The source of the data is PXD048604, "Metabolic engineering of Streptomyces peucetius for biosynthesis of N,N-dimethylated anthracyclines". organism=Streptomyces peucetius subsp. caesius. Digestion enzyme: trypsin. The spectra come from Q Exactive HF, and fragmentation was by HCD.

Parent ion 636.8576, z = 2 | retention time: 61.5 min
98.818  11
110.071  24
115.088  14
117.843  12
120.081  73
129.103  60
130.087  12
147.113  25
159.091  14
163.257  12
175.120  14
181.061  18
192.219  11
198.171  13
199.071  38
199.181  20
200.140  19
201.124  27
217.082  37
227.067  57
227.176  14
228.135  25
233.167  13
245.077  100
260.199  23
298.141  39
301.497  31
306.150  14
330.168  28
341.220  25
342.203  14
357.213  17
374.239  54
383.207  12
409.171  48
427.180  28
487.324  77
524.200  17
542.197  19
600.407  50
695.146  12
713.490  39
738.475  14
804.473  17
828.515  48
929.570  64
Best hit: EDVTDLILNIK
Certainty: high, 99%
Molecular formula: C56H97N13O20; Mass error: +2.6 ppm; Share of listed intensity explained: 64%; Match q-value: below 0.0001; Neutral mass: 1271.701 Da
Explained peaks: 147.113 [y_1], 260.199 [y_2], 374.239 [y_3], 487.324 [y_4], 600.407 [y_5], 713.490 [y_6], 828.515 [y_7], 929.570 [y_8], 245.077 [b_2], 129.103 [y_1-H2O], 130.087 [y_1-NH3], 357.213 [y_3-NH3], 227.067 [b_2-H2O], 427.180 [b_4-H2O], 217.082 [a_2], 199.181 [int(LI-CO)], 200.140 [int(LN-CO)], 201.124 [int(VT)], 227.176 [int(LI)], 228.135 [int(LN)], 330.168 [int(TDL)], 341.220 [int(ILN)], 342.203 [int(DLI)]